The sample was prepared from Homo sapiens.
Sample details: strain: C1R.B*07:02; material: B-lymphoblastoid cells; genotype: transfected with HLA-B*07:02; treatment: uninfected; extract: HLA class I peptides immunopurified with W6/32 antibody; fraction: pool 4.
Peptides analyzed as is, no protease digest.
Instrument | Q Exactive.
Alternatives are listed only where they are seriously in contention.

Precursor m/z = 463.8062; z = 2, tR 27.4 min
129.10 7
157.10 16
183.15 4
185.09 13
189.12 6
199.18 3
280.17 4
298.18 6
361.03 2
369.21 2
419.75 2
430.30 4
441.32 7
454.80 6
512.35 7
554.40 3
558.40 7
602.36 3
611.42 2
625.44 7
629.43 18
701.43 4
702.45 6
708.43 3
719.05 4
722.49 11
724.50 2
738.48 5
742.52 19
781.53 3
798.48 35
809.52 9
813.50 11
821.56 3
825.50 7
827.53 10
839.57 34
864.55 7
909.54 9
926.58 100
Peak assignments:
- 189.12: y2
- 430.30: y4
- 558.40: y5
- 629.43: y6
- 742.52: y7
- 839.57: y8
- 185.09: b2
- 298.18: b3
- 369.21: b4
- 738.48: b7
- 809.52: b8
- 280.17: b3-H2O
- 157.10: a2
- 781.53: a8
- 454.80: prec-H2O++
- 441.32: int(LAKK)
Rank 1: SPLAKKLAV
Confidence: almost certain
Chemical formula: C43H79N11O11
Monoisotopic mass: 925.5961 Da
Mass error: +1.9 ppm
Backbone bonds with an ion: 7 of 8
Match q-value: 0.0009
Source protein: Dihydrolipoyllysine-residue acetyltransferase component of pyruvate dehydrogenase complex, mitochondrial (DLAT, P10515)
Organism: Homo sapiens
Residues whose order the peaks leave open: K6-L7